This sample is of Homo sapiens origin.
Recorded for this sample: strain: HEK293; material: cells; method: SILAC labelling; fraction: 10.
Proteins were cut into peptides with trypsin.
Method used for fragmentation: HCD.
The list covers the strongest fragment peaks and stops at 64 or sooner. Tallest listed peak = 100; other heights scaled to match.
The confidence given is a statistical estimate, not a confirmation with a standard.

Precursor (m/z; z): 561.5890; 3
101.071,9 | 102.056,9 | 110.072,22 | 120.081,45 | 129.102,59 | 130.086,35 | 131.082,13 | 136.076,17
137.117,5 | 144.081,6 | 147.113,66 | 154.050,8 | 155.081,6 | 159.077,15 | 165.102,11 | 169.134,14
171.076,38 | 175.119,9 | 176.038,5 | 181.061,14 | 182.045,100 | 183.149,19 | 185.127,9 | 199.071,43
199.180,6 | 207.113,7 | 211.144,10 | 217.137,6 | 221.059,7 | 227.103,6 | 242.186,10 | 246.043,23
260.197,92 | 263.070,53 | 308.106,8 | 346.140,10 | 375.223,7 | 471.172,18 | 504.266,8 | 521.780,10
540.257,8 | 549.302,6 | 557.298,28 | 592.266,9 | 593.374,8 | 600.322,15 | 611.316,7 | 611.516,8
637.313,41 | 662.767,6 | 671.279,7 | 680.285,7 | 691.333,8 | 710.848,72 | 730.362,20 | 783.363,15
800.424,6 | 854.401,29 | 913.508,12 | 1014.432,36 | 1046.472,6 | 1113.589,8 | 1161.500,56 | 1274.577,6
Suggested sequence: DM[Oxidation]FC[Carbamidomethyl]AGRVPEEDLK
Match confidence: near certain, 99%
Modified residues: oxidation on M2 and carbamidomethylation on C4
Calculated monoisotopic mass: 1681.7440 Da
Matched intensity: 51%
Bonds covered: 9 of 13
Residues the ladder does not order: D1-M2, G6-V8, P9-E10
Labelled peaks:
y2: 260.20
y12²⁺: 710.85
y1: 147.11
y1-H2O: 129.10
b2: 263.07
Imm-F: 120.08
b2-CH4SO: 199.07
y11²⁺: 637.31
y1-NH3: 130.09
y10²⁺: 557.30
y6: 730.36
internal-PEED: 471.17
y9²⁺: 521.78
y2-H2O: 242.19
b3-CH4SO: 346.14
Imm-E: 102.06
precursor-CH4SO³⁺: 540.26
internal-FC[Carbamidomethyl]: 308.11
y10: 1113.59
y4: 504.27
y3: 375.22
internal-PE: 227.10